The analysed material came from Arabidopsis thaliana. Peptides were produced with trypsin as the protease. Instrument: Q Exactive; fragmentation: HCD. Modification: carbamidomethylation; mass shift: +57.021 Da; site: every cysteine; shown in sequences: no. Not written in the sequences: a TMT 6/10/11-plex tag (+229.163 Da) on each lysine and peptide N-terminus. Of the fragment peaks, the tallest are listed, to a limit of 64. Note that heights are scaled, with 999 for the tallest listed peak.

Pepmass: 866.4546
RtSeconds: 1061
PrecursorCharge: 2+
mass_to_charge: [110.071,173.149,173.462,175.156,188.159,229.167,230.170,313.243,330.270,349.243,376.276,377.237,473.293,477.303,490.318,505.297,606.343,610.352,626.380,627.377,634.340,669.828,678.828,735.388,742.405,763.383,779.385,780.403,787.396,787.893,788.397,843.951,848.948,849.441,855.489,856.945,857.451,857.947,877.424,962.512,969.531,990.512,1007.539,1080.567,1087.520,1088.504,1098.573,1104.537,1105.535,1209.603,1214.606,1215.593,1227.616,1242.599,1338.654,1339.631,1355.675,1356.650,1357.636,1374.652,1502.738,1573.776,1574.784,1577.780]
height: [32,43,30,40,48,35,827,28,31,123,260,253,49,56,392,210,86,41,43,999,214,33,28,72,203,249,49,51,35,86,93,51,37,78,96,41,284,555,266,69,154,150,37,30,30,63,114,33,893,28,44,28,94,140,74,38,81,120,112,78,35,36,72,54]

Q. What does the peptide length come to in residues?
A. It contains 10 residues.

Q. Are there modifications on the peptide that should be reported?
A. Negative.

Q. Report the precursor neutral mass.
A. 1730.895 Da, the result of (m/z minus 1.00728) times 2.

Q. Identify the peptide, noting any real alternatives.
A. FQEENLDHNK - 99%

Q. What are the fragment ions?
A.
- 110.071: imm. H
- 230.170: cleaved tag
- 349.243: a1+
- 376.276: y1+
- 377.237: b1+
- 473.293: y2-NH3+
- 477.303: a2+
- 490.318: y2+
- 505.297: b2+
- 606.343: a3+
- 610.352: y3-NH3+
- 627.377: y3+
- 634.340: b3+
- 678.828: b9++
- 735.388: a4+
- 742.405: y4+
- 763.383: b4+
- 855.489: y5+
- 857.451: precursor-H2O++
- 857.947: precursor-NH3++
- 877.424: b5+
- 962.512: a6+
- 969.531: y6+
- 990.512: b6+
- 1080.567: y7-H2O+
- 1087.520: b7-H2O+
- 1088.504: b7-NH3+
- 1098.573: y7+
- 1105.535: b7+
- 1209.603: y8-H2O+
- 1214.606: a8+
- 1227.616: y8+
- 1242.599: b8+
- 1355.675: y9+
- 1356.650: b9+

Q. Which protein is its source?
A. Probable aldo-keto reductase 4 (At1g60710, Q93ZN2), residues 238 to 247 (not unique: other genes encoding it, 2).

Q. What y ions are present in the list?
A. y1, y2, y3, y4, y5, y6, y7, y8 and y9.

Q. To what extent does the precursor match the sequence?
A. Theoretical m/z 866.4569; mass error -2.7 ppm.